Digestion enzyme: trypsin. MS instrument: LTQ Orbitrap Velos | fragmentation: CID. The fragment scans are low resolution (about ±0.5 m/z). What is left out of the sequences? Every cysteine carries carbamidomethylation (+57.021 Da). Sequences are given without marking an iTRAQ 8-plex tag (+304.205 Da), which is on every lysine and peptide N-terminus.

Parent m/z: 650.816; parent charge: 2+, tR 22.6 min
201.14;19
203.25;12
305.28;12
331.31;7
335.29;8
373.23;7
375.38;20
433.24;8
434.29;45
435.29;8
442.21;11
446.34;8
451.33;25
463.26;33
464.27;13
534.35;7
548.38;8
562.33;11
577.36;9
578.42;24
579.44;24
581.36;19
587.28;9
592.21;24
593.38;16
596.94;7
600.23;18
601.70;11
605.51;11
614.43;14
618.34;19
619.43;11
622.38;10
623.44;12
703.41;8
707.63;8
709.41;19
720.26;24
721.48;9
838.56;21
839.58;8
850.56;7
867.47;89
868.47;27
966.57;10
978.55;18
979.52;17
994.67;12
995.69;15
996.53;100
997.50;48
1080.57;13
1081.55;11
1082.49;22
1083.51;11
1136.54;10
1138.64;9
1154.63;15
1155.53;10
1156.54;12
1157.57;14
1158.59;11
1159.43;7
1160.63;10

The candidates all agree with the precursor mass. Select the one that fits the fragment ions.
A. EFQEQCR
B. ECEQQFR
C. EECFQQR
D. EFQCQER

A fits best.

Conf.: confident
Assignments:
mz,ion
335.29,y2
463.26,y3
592.21,y4
720.26,y5
867.47,y6
434.29,b1
581.36,b2
709.41,b3
838.56,b4
966.57,b5
446.34,y3-NH3
435.29,b1 iso1
464.27,y3 iso1
839.58,b4 iso1
868.47,y6 iso1